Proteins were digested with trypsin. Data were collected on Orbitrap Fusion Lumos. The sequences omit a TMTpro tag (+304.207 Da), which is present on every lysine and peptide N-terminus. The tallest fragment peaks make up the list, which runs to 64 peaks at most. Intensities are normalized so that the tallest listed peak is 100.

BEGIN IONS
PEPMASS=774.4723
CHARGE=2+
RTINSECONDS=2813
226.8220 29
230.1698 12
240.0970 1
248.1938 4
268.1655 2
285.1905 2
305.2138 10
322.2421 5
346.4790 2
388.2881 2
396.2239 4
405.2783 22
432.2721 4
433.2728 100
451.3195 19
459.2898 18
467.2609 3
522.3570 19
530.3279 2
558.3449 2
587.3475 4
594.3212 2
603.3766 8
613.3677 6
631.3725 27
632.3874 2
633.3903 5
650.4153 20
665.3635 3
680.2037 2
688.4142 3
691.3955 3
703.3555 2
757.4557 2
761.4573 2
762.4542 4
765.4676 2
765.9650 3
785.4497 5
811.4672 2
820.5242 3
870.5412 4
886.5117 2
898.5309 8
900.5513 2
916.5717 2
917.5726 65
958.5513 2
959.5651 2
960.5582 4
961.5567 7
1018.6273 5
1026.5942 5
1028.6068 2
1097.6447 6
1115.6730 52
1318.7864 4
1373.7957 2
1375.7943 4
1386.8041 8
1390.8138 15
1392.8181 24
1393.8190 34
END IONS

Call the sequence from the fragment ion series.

The precursor m/z of 774.4723 at charge 2+ translates to a neutral mass of 1546.930 Da.

Stepping through the y ions from the C-terminus, beginning from water plus a proton (19.018):
y1 451.3195: +432.3017 = K(+304.21)
y2 522.3570: +71.0375 = A
y3 650.4153: +128.0583 = Q
y5 820.5242: +170.1089 = a gap, perhaps A + V, or G + L/I
y6 917.5726: +97.0484 = P
y7 1018.6273: +101.0547 = T
y8 1115.6730: +97.0457 = P
The whole peptide (MH+) lies 432.26 above the last y ion, matching Q with the terminal +304.21

Starting from a proton (1.007), the b series reads from the N-terminus:
b1 433.2728: +432.2655 = Q with the terminal +304.21
b2 530.3279: +97.0551 = P
b3 631.3725: +101.0446 = T
b5 785.4497: +154.0772 = a gap, perhaps G + P
b6 898.5309: +113.0812 = L/I
b7 1026.5942: +128.0633 = Q
Beyond the last b ion, up to the whole peptide (MH+, less water): 503.33 = a gap, perhaps A + K(+304.21)

b 785.4497 plus y 820.5242 differs from the neutral mass plus two protons by 57.03 = G

The matched sequence, QPTPGIQAK, has a theoretical mass of 1546.933 Da. These steps cannot tell L from I.

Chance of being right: 0.99
Assignments:
268.17: internal PGI
305.21: tag ion
396.22: internal PGIQ
405.28: a1
433.27: b1
451.32: y1
459.29: y6^2
467.26: internal PGIQA
522.36: y2
530.33: b2
558.34: y8^2
594.32: internal PTPGIQ
603.38: a3
613.37: b3-H2O
631.37: b3
633.39: y3-NH3
650.42: y3
757.46: a5
765.47: p-H2O^2
765.97: p-NH3^2
785.45: b5
820.52: y5
870.54: a6
898.53: b6
900.55: y6-NH3
917.57: y6
1018.63: y7
1026.59: b7
1115.67: y8